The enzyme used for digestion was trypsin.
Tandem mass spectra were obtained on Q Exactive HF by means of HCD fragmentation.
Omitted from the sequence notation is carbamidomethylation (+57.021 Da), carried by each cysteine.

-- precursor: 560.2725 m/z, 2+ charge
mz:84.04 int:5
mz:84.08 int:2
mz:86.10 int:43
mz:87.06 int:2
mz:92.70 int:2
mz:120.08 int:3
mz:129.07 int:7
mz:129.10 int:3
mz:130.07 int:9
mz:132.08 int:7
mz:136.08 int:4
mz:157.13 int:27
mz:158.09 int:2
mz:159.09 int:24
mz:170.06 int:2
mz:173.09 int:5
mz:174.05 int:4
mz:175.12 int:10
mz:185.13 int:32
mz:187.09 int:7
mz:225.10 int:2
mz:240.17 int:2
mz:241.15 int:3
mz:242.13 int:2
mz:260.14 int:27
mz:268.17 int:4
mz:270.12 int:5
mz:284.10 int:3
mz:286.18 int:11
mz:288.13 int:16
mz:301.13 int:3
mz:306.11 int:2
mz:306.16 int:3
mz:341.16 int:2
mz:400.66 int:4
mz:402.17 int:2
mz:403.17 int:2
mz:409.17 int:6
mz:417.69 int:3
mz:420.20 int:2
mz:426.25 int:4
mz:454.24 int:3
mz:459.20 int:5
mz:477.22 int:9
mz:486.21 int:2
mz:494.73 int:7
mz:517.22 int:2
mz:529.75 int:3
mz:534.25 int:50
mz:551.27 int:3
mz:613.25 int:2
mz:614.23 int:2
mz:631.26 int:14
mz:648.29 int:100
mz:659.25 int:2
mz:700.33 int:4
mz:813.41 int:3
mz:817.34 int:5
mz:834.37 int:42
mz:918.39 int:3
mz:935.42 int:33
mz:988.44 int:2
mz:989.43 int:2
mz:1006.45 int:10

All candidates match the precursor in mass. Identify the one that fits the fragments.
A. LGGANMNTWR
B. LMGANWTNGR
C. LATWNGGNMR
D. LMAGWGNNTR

C fits best. Compare the matched b and y ions: 2 for A, 2 for B, 12 for C and 2 for D.

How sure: 99%
Peak annotations: {"175.12": "y1", "306.16": "y2", "420.20": "y3", "477.22": "y4", "534.25": "y5", "648.29": "y6", "834.37": "y7", "417.69": "y7^2+", "935.42": "y8", "1006.45": "y9", "185.13": "b2", "286.18": "b3", "158.09": "y1-NH3", "403.17": "y3-NH3", "517.22": "y5-NH3", "631.26": "y6-NH3", "817.34": "y7-NH3", "409.17": "y7-NH3^2+", "918.39": "y8-NH3", "459.20": "y8-H2O^2+", "988.44": "y9-H2O", "989.43": "y9-NH3", "494.73": "y9-H2O^2+", "268.17": "b3-H2O", "454.24": "b4-H2O", "157.13": "a2", "551.27": "precursor-H2O^2+", "173.09": "AT internal", "260.14": "TW-CO internal", "270.12": "TW-H2O internal", "288.13": "TW internal", "301.13": "WN internal", "402.17": "TWN internal", "86.10": "immonium L/I", "87.06": "immonium N", "159.09": "immonium W"}